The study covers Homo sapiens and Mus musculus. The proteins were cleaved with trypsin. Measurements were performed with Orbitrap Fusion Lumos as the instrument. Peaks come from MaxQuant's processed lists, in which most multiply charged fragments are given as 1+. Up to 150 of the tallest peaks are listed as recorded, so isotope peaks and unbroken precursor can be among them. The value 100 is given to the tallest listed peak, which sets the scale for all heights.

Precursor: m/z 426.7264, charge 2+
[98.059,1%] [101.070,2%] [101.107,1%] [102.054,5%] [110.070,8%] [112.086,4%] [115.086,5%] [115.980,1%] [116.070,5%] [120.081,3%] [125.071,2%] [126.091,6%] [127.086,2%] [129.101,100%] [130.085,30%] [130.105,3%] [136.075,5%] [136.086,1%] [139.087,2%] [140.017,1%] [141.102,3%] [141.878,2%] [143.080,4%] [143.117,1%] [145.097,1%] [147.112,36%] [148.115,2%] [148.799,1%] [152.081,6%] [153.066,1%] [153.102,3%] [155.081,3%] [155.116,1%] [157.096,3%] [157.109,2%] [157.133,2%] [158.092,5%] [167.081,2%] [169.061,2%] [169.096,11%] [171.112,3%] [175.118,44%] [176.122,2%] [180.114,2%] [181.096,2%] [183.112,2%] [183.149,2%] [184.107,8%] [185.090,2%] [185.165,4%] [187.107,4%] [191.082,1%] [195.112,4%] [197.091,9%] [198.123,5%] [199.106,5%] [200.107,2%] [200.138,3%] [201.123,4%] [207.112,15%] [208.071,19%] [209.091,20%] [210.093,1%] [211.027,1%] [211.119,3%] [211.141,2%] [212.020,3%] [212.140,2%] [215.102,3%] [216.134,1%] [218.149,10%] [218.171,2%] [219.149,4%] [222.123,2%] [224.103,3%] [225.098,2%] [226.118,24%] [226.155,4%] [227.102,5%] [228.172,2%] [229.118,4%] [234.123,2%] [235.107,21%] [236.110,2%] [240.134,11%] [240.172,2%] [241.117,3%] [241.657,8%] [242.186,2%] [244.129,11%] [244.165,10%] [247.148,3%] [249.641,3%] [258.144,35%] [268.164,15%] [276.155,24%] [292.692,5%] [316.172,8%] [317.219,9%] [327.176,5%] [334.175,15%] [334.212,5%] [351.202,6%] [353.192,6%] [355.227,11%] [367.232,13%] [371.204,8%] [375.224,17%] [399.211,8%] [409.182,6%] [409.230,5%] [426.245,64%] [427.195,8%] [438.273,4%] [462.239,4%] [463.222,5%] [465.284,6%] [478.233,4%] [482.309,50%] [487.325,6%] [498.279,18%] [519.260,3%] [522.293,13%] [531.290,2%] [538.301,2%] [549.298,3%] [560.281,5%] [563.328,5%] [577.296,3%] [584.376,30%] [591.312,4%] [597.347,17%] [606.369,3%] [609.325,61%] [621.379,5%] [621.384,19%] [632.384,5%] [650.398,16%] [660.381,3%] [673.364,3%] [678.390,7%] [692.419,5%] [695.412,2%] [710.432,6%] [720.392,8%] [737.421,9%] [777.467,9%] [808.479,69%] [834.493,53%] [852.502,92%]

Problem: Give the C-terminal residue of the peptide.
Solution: Lysine [K].

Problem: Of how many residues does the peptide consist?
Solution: It has 7 residues.

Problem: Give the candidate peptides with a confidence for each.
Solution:
1. DKSFVEK (confidence 99%)

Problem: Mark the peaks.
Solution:
Imm-K	101.107
Imm-E	102.054
Imm-F	120.081
y1-H2O	129.101
y1-NH3	130.085
y1-H2O 13C	130.105
y1	147.112
y1 13C	148.115
a2	216.134
b2-H2O	226.118
b2-NH3	227.102
b2	244.129
y2-H2O	258.144
y2	276.155
internal SFV	334.175
y3	375.224
internal SFVE	463.222
b4	478.233
y4	522.293
b5	577.296
y5-H2O	591.312
y5	609.325
y6-NH3	720.392
y6	737.421

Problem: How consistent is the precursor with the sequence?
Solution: theoretical_mz=426.7267; error=-0.7 ppm.

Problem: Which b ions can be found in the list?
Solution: b2, b4 and b5.

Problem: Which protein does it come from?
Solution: Myosin-11 (MYH11, P35749, Homo sapiens), residues 546 to 552; number of other genes with the same peptide: 5.